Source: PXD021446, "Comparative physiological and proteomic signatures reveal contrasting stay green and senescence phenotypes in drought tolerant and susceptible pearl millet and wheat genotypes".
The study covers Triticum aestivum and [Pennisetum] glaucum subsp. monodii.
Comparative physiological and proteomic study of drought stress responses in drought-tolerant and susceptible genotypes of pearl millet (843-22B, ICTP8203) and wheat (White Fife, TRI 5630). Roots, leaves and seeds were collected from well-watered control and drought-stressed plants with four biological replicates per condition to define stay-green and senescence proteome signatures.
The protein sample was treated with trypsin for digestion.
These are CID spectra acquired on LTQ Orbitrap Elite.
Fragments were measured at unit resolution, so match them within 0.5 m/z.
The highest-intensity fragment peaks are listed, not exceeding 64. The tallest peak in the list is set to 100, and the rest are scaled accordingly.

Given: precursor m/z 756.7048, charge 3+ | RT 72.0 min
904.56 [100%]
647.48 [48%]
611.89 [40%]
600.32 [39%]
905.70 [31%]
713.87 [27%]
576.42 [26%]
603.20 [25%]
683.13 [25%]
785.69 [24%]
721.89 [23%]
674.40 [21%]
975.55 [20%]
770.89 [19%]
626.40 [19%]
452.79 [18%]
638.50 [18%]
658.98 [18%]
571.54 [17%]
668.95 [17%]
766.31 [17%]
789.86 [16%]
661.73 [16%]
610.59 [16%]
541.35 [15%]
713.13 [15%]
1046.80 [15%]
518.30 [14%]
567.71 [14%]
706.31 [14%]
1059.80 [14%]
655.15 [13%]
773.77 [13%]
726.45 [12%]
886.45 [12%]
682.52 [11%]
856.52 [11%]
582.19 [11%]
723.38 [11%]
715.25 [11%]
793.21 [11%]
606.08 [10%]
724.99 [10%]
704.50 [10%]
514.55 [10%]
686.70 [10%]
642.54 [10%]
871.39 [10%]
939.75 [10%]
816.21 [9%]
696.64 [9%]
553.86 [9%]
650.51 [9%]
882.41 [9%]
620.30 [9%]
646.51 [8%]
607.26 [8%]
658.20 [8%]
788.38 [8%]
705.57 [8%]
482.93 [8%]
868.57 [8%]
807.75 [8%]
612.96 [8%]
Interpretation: [Carbamyl]-EEPKVEPEVAAAAPAEETTTR 20% / EEPK[Carbamyl]VEPEVAAAAPAEETTTR 15%
Same sequence; the site is what is uncertain.
Marked peaks for the leading candidate: 576.42 is b10²⁺, 611.89 is b11²⁺, 626.40 is b5, 647.48 is b12²⁺, 683.13 is b13²⁺, 904.56 is y8, 905.70 is y8 M+1, 975.55 is y9